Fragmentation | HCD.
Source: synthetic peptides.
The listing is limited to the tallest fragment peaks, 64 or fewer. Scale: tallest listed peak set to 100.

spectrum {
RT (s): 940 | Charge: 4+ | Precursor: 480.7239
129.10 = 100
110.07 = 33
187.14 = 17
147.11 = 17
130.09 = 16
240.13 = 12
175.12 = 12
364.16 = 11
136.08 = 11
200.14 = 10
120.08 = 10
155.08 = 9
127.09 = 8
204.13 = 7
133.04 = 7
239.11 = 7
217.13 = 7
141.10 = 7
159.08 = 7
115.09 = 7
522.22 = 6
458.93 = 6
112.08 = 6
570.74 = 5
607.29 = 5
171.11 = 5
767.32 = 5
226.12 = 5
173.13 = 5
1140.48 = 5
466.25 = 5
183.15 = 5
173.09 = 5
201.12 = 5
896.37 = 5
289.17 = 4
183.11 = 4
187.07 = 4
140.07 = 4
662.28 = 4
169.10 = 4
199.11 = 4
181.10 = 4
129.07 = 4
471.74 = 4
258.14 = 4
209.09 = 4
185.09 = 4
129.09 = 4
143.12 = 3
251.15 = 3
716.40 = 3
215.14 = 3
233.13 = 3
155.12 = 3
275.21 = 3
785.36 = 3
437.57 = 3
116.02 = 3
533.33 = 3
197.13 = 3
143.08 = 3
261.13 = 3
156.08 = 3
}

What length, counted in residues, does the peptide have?
Residues: 16.

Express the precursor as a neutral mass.
Result 1918.866 Da; calc: (m/z − 1.00728) × 4.

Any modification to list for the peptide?
Yes, it carries carbamidomethylation on C11 and carbamidomethylation on C14.

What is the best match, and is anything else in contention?
1. NIHTGEKPFEC(+57.02)KDC(+57.02)GK - 99%

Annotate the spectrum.
y1 (147.11) | y2 (204.13) | y3 (364.16) | y5 (607.29) | y6 (767.32) | y7 (896.37) | y8 2+ (522.22) | y9 (1140.48) | y9 2+ (570.74) | y1-H2O (129.10) | y1-NH3 (130.09) | a2 (200.14) | immonium H (110.07) | immonium F (120.08) | immonium C(cam) (133.04)